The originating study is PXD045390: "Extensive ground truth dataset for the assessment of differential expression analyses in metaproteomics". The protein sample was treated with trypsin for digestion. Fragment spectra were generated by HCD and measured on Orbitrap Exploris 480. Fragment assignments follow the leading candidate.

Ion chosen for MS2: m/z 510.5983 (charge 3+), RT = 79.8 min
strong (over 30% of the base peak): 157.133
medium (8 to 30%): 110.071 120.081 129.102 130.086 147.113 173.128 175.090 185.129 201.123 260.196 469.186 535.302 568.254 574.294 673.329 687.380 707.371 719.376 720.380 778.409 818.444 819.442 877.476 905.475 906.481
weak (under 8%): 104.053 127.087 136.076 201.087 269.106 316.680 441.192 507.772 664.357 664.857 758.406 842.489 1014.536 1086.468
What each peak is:
147.113 y1+ +K
260.196 y2+ +L
707.371 y7+
778.409 y8+ +A
877.476 y9+ +V
1014.536 y10+ +H
507.772 y10++
673.329 y13++ +AEM
185.129 b2+ +AL
129.102 y1-H2O+
130.086 y1-NH3+
157.133 a2+
201.087 internal AE
269.106 internal MH
469.186 internal AEMH
104.053 M immonium
110.071 H immonium
120.081 F immonium
Match: ALAEMHVAGDGFALK, confident, 99%
Matched intensity: 60%
Bond coverage: 7 of 14
Neutral mass: 1528.773 Da